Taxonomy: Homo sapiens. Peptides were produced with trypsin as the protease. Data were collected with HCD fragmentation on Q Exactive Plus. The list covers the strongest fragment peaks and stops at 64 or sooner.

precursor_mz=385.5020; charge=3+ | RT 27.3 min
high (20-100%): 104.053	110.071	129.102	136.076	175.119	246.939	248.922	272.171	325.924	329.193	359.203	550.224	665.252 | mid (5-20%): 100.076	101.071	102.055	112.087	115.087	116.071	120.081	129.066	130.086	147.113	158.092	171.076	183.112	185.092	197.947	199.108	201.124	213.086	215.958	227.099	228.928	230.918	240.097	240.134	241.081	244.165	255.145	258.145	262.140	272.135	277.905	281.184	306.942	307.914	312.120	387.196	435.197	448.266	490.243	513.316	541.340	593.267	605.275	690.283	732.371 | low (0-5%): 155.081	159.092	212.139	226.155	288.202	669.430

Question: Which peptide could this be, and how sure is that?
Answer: {"RDYDDMSPR": "99%"}

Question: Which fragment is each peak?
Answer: imm. M 104.053, imm. R-17 112.087, imm. Y 136.076, y1-17 158.092, y1 175.119, y2-17 255.145, b2 272.135, y2 272.171, y3 359.203, b3 435.197, y4 490.243, b4 550.224, y5 605.275, b5 665.252

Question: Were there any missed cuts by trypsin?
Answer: Total missed: 1 (after R1).

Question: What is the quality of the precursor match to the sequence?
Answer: By calculation the m/z is 385.5014, which means an error of +1.7 ppm.

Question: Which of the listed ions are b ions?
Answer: b2, b3, b4 and b5.

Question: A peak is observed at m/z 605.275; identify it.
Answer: What appears at m/z 605.275 is y5, namely the last 5 residues (DMSPR), charge 1+.